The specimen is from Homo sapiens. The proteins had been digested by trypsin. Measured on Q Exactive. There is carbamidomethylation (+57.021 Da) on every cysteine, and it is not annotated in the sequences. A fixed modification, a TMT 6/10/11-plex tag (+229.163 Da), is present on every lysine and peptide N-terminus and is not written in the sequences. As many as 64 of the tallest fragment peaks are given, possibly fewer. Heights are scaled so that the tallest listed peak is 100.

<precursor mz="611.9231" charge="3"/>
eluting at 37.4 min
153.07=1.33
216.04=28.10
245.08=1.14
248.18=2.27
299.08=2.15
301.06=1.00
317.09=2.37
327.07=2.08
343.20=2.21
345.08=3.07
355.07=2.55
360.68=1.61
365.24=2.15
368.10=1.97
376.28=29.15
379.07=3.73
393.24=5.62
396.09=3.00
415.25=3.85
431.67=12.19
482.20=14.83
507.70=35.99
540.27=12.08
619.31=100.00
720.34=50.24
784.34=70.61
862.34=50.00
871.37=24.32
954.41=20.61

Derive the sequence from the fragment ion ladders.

The precursor is at m/z 611.9231, its charge is 3+, and its neutral mass is 1832.747 Da.

y series, C-terminal residue first, counted from water plus a proton (19.018):
y1 376.28: +357.26 = K(+229.16)
y2 619.31: +243.03 = Y(+79.97)
y3 862.34: +243.03 = Y(+79.97)
What is left from the last y ion to MH+: 971.41 = a gap of unknown composition

b-ion series, N-terminus onward, starting at 1.007 (a proton):
b1 393.24: +392.23 = Y with the terminal +229.16
b2 540.27: +147.03 = M(+15.99)
b4 784.34: +244.07 = perhaps D + E, or M(+15.99) + P (order unknown)
b5 871.37: +87.03 = S

Across the two ladders, b 871.37 to the complement of y 862.34: 101.05 = T

Partial sequence: YM[+15.9949](244.07 Da)STY[+79.9663]Y[+79.9663]K.

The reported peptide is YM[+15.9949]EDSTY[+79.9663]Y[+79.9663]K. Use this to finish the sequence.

ED weighs 244.070, for the gap of 244.07.
Total: 1832.739 Da calculated, 1832.747 Da from the precursor.

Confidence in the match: very high
Assignments:
y2+ 619.31
b4+ 784.34
b4-CH4SO+ 720.34
y3+ 862.34
y1+ 376.28
Y(ph) immonium 216.04
b5+ 871.37
b6-H2O+ 954.41
y4++ 482.20
y3++ 431.67
b2+ 540.27
b1+ 393.24
internal TY[+79.9663] 345.08
internal TY[+79.9663]-CO 317.09
a1+ 365.24
internal TY[+79.9663]-H2O 327.07
internal ED 245.08